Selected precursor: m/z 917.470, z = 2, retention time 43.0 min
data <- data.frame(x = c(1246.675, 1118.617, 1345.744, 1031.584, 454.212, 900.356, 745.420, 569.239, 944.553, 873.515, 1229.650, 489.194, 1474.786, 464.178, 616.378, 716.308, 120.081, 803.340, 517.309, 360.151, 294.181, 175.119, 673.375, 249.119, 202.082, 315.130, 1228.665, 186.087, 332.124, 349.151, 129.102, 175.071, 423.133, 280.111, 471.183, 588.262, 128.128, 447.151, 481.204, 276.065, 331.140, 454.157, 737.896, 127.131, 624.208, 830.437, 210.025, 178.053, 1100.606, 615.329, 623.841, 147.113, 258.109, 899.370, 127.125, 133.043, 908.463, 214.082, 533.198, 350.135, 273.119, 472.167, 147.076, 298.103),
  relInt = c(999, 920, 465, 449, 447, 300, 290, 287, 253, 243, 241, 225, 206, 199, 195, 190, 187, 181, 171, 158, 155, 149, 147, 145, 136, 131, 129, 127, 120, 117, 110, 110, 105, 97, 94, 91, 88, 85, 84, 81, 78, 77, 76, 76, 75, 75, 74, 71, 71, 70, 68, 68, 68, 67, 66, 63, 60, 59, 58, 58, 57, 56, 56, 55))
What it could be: {"SSGQEVQSSAKEVTQLR": "99%"}
Modifications: none | Formula: C74H128N24O30 | Share of listed intensity explained: 62% | Cleavages seen: 12 of 16 | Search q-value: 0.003 | Protein: Keratin, type I cytoskeletal 9 (KRT9, P35527) | Residues: 358-374 | Protein's organism: Homo sapiens | Precursor neutral mass: 1832.925 Da | Order not fixed by the main ion series: G3-Q4, T14-L16
Peak labels:
147.076: a2
175.071: b2
175.119: y1
186.087: internal GQ
214.082: b3-H2O
258.109: internal QE
273.119: internal SGQ
315.130: internal GQE
360.151: b4
471.183: b5-H2O
472.167: b5-NH3
489.194: b5
517.309: y4
588.262: b6
615.329: y11-NH3++
616.378: y5
623.841: y11++
673.375: y12++
737.896: y13++
745.420: y6
830.437: y15++
873.515: y7
908.463: p-H2O++
944.553: y8
1031.584: y9
1100.606: y10-H2O
1118.617: y10
1228.665: y11-H2O
1229.650: y11-NH3
1246.675: y11
1345.744: y12
1474.786: y13

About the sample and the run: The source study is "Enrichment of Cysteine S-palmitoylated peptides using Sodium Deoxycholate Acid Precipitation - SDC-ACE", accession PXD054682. The study covers Acyrthosiphon pisum and Mus musculus. Sample details: material: tissue membrane protein fraction (pooled TMT mix of six tissues); tmt channels: kidney, heart, brain, liver, brown adipose tissue, white adipose tissue (2 replicates each), tissue mixture; extract: SDC-ACE enriched de-palmitoylated peptides; method: TMTpro labelling, high pH RP fractionation, Orbitrap Exploris 480, HCD; fraction: high pH fraction 02. Proteins were subjected to digestion with trypsin. Note that fragmentation was by HCD.